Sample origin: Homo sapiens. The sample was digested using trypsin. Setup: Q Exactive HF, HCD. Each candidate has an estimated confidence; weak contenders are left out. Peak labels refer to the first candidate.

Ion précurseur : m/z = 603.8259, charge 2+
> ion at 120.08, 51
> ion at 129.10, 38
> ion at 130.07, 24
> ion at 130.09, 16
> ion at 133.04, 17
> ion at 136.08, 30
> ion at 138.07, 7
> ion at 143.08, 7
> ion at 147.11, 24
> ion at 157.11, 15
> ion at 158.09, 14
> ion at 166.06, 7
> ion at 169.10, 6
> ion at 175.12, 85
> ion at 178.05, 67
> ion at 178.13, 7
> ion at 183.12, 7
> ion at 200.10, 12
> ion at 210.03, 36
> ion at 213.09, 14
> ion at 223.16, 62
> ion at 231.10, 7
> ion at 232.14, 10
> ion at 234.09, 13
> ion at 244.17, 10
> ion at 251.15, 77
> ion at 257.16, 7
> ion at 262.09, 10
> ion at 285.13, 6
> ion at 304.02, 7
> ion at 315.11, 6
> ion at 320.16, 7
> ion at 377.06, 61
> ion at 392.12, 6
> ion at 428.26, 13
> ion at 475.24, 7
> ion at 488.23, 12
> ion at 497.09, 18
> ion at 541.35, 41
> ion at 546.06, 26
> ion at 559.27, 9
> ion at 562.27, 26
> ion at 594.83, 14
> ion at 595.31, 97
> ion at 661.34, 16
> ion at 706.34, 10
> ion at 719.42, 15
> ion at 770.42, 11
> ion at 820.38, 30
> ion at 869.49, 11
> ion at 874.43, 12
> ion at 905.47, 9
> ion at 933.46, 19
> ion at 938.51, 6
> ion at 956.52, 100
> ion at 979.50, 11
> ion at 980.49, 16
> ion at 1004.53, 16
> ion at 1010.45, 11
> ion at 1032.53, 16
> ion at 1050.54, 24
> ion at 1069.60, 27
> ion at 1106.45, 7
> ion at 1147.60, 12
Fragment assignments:
- y1 +R, 175.12
- y6, 719.42
- y8 +ME, 979.50
- y9 +A, 1050.54
- b4, 488.23
- b5 +A, 559.27
- b6 +F, 706.34
- b7 +N, 820.38
- b8 +L, 933.46
- b9 +V, 1032.53
- y1-H2O, 157.11
- y1-NH3, 158.09
- y2-NH3, 257.16
- a9, 1004.53
- parent-NH3++, 595.31
- F immonium, 120.08
Leading candidate: RAMEAFNLVR
Reliability: 0.99
Calculated mass: 1205.6339 Da; Matched intensity: 30%; Backbone bonds with an ion: 8 of 9; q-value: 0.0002; Precursor neutral mass: 1205.637 Da